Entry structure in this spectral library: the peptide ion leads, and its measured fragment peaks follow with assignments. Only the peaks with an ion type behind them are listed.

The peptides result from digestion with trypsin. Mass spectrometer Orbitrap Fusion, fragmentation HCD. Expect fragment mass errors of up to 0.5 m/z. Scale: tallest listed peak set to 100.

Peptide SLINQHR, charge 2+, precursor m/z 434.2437
110.2 16 <immonium H>
173.2 100 <a2>
175.2 44 <y1>
183.2 11 <b2-H2O>
201.1 35 <b2>
295.2 10 <y2-NH3>
312.2 15 <y2>
410.2 8 <b4-H2O>
440.3 23 <y3>
554.3 68 <y4>
555.3 27 <y4 isotope>
667.5 55 <y5>
668.4 32 <y5 isotope>
Match confidence: 99%